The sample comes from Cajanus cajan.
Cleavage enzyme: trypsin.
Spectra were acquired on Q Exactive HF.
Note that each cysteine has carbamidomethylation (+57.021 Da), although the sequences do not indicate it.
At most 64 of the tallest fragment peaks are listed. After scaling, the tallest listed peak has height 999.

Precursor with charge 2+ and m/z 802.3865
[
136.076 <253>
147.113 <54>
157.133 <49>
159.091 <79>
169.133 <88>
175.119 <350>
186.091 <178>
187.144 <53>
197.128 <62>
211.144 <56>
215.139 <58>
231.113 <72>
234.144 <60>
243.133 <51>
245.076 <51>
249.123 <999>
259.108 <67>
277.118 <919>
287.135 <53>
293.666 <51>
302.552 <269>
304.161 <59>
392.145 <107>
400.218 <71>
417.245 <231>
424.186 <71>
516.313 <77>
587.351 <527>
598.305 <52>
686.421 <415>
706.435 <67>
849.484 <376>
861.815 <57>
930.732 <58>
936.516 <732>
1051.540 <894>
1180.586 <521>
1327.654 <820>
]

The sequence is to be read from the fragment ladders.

The neutral mass calculated from the precursor m/z 802.3865 and charge 2+ is 1602.758 Da.

y series, reading in from the C-terminus, initial value water plus a proton (19.018):
y1 175.119: +156.101 = R
y2 304.161: +129.042 = E
y3 417.245: +113.084 = L/I
y4 516.313: +99.068 = V
y5 587.351: +71.038 = A
y6 686.421: +99.070 = V
y7 849.484: +163.063 = Y
y8 936.516: +87.032 = S
y9 1051.540: +115.024 = D
y10 1180.586: +129.046 = E
y11 1327.654: +147.068 = F
What is left from the last y ion to MH+: 276.11 = a gap (could be E + F, in either order)

The b ladder begins at 1.007 (a proton) and is read from the N-terminus:
b2 277.118: +276.111 = a gap (could be E + F, in either order)
b3 424.186: +147.068 = F

Result: {276.111}FEDSYVAVLER, incomplete where a mass is shown. L stands for leucine or isoleucine, which have the same mass.

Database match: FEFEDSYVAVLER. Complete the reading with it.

FE weighs 276.111, for the gap of 276.111.
Whole peptide: calculated 1602.757 Da, measured 1602.758.

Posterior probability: 0.99
Fragment matches: y1 at 175.12; y2 at 304.16; y3 at 417.25; y4 at 516.31; y5 at 587.35; y6 at 686.42; y7 at 849.48; y8 at 936.52; y9 at 1051.54; y10 at 1180.59; y11 at 1327.65; b2 at 277.12; b3 at 424.19; y2-NH3 at 287.14; y3-NH3 at 400.22; b2-H2O at 259.11; a2 at 249.12; int. LE-CO at 215.14; int. LE at 243.13; int. ED at 245.08; int. FED at 392.15; imm. Y at 136.08